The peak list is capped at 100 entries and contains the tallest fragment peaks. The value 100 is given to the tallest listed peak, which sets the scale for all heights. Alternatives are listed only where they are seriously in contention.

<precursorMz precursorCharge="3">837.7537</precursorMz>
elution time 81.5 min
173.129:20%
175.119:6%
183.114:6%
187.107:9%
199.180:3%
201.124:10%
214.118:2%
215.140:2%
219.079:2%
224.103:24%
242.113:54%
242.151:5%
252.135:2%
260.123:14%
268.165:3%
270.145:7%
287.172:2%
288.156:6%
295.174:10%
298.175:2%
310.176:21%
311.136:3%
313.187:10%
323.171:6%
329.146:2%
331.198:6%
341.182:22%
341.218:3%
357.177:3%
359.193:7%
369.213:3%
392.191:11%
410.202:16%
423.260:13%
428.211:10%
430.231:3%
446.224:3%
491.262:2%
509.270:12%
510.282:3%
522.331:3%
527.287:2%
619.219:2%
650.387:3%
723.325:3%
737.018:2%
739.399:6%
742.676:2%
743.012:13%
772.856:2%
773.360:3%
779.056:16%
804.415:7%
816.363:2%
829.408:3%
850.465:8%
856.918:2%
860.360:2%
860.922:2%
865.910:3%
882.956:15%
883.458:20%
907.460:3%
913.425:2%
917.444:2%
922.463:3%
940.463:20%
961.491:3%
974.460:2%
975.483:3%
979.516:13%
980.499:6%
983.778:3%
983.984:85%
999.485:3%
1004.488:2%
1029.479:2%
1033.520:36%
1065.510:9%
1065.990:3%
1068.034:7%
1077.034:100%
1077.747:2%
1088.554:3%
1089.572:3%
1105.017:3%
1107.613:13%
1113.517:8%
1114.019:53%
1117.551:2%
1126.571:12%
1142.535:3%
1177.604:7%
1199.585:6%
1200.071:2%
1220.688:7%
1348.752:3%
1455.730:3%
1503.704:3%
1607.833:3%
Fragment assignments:
310.176,y2
423.260,y3
522.331,y4
650.387,y5
850.465,y7
979.516,y8
1107.613,y9
1220.688,y10
1348.752,y11
739.399,y12++
882.956,y15++
940.463,y16++
983.984,y17++
1033.520,y18++
1077.034,y19++
1126.571,y20++
260.123,b3
359.193,b4
446.224,b5
961.491,y8-H2O
1068.034,y19-H2O++
1117.551,y20-H2O++
242.113,b3-H2O
341.182,b4-H2O
428.211,b5-H2O
527.287,b6-H2O
331.198,a4
173.129,int TV-CO
183.114,int TV-H2O
187.107,int VS
201.124,int TV
242.151,int QI
270.145,int STV-H2O
288.156,int STV
311.136,int AEQ-H2O
329.146,int AEQ
341.218,int QVL
357.177,int EQV
883.458,y15++ isotope
Best match: ASTVSVSDSAEEQIKEAEQVLYK
Est. probability: 0.99
Modifications: none
Chemical formula: C107H175N27O42
Monoisotopic mass: 2510.2388 Da
Precursor mass error: +0.2 ppm
Explained intensity: 64%
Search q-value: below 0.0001
Protein match: Replicative DNA helicase (Pden_4469, A1BAI9)
Taxon: Paracoccus denitrificans
Precursor neutral mass: 2510.239 Da
Order not fixed by the main ion series: A1-T3, S9-E11, A17-E18, Y22-K23

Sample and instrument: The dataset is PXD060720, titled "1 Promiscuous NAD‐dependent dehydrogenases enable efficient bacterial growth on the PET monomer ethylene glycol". The sample analysed here came from Paracoccus denitrificans SD1. Sample conditions: material: cells. Protease used: trypsin. For these measurements the instrument was Orbitrap Exploris 480 and fragmentation was done by HCD.